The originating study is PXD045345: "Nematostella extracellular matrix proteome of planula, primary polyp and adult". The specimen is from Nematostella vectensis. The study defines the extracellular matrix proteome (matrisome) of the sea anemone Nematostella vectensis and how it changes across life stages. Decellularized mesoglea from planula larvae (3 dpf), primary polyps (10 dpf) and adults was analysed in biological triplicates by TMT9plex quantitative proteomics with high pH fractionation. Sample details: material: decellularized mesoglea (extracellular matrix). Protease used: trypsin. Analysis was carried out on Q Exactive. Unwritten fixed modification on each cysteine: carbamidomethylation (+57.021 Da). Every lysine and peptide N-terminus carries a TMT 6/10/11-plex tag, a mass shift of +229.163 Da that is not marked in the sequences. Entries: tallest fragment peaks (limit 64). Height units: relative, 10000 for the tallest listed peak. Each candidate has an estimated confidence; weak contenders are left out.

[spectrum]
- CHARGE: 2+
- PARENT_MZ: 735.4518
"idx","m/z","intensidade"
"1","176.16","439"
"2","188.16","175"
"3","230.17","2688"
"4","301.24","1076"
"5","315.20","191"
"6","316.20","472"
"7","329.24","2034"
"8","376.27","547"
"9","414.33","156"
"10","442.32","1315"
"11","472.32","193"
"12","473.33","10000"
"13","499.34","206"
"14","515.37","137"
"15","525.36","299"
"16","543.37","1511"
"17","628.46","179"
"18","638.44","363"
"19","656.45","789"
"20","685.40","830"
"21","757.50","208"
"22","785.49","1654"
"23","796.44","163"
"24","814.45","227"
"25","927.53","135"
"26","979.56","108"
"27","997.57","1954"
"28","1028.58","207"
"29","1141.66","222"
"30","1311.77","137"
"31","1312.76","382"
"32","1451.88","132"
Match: VLTIEPDPK
Posterior probability: 0.99
Chemical formula: C62[13C]8H118N12[15N]2O19; Monoisotopic mass: 1468.8907 Da; Precursor mass error: -1.1 ppm; Intensity explained: 92%; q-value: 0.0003; Species: Nematostella vectensis; Neutral mass: 1468.889 Da
Peaks accounted for: intact tag 230.17 | a1 301.24 | b1 329.24 | y1 376.27 | a2 414.33 | b2 442.32 | y2 473.33 | a3 515.37 | b3-H2O 525.36 | b3 543.37 | a4 628.46 | b4-H2O 638.44 | b4 656.45 | y4 685.40 | a5 757.50 | b5 785.49 | y5-H2O 796.44 | y5 814.45 | y6 927.53 | b7-H2O 979.56 | b7 997.57 | y7 1028.58 | y8 1141.66